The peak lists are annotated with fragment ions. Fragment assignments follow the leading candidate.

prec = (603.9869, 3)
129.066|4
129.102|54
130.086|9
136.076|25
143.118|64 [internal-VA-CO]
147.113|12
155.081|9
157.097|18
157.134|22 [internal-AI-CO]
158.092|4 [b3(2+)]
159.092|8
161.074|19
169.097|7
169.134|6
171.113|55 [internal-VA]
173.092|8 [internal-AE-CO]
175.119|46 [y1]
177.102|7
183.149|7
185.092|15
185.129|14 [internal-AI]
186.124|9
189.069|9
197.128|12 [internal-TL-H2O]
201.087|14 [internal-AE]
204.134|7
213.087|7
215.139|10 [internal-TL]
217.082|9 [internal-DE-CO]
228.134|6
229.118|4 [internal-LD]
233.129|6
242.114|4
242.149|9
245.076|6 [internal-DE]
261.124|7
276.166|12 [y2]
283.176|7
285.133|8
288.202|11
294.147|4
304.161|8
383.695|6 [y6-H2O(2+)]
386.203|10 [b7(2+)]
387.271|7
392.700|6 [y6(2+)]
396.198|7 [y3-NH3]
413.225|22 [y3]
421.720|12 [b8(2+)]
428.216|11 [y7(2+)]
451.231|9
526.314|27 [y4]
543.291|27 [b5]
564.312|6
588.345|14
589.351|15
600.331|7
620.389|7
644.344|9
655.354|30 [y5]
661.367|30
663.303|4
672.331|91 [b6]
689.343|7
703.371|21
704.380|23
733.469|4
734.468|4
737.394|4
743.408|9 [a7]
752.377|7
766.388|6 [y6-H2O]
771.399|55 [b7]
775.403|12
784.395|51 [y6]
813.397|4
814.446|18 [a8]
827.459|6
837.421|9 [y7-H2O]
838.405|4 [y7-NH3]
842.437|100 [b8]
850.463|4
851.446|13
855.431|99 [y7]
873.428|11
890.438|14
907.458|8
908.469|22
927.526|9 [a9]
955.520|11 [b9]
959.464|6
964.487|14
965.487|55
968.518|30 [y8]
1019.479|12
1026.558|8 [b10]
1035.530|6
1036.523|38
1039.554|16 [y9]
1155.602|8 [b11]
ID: RGTLDEVAIAEEIHTR
Chance of being right: 99%
Theoretical neutral mass: 1808.9381 Da; Precursor mass error: +0.4 ppm; From protein: 3-isopropylmalate dehydrogenase (MXAN_1283, Q1DCT3); Residues: 145-160

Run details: The sample material stems from Myxococcus xanthus DK 1622. Digestion: trypsin. Measured on Q Exactive.